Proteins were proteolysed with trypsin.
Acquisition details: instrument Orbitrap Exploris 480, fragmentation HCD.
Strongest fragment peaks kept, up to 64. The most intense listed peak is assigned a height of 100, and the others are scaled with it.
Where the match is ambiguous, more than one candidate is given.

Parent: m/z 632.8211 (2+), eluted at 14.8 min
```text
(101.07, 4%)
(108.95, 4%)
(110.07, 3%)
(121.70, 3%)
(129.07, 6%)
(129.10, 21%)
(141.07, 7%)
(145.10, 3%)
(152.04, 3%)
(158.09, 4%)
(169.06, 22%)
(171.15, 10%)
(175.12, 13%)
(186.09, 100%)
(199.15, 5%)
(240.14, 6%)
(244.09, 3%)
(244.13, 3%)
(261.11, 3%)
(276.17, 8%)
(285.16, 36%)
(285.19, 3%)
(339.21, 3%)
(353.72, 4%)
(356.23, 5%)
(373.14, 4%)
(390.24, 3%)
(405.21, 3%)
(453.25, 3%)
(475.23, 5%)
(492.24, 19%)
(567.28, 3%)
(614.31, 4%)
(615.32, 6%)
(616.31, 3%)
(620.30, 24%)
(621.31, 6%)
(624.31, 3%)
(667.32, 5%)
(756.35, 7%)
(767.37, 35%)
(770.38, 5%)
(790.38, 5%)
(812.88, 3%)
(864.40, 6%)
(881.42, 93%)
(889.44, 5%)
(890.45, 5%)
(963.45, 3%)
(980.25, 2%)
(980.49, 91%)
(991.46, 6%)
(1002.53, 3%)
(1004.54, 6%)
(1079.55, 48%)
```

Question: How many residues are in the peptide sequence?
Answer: It contains 11 residues.

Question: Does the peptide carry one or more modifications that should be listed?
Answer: No modification to report.

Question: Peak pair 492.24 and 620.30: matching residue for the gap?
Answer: Observed difference: 128.06. Matching residue: glutamine (Q). Residue mass: 128.06.

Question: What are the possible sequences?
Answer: GQVVNFQSETR
Probability: 0.99

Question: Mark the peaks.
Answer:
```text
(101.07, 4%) immonium Q
(108.95, 4%) ?
(110.07, 3%) ?
(121.70, 3%) ?
(129.07, 6%) ?
(129.10, 21%) ?
(141.07, 7%) ?
(145.10, 3%) ?
(152.04, 3%) ?
(158.09, 4%) a(2)
(169.06, 22%) b(2)-NH3
(171.15, 10%) int. VV-CO
(175.12, 13%) y(1)
(186.09, 100%) b(2)
(199.15, 5%) int. VV
(240.14, 6%) ?
(244.09, 3%) ?
(244.13, 3%) ?
(261.11, 3%) ?
(276.17, 8%) y(2)
(285.16, 36%) b(3)
(285.19, 3%) ?
(339.21, 3%) ?
(353.72, 4%) ?
(356.23, 5%) ?
(373.14, 4%) ?
(390.24, 3%) ?
(405.21, 3%) y(3)
(453.25, 3%) ?
(475.23, 5%) ?
(492.24, 19%) y(4)
(567.28, 3%) ?
(614.31, 4%) ?
(615.32, 6%) ?
(616.31, 3%) ?
(620.30, 24%) y(5)
(621.31, 6%) ?
(624.31, 3%) ?
(667.32, 5%) ?
(756.35, 7%) ?
(767.37, 35%) y(6)
(770.38, 5%) ?
(790.38, 5%) ?
(812.88, 3%) ?
(864.40, 6%) ?
(881.42, 93%) y(7)
(889.44, 5%) ?
(890.45, 5%) ?
(963.45, 3%) y(8)-NH3
(980.25, 2%) ?
(980.49, 91%) y(8)
(991.46, 6%) ?
(1002.53, 3%) ?
(1004.54, 6%) ?
(1079.55, 48%) y(9)
```

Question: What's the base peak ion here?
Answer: The ion b(2) gives the peak at m/z 186.09; it corresponds to the first 2 residues (GQ), charge 1+.

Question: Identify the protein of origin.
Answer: tRNA pseudouridine synthase A (truA, A0A8S0VVW8), residues 61 to 71.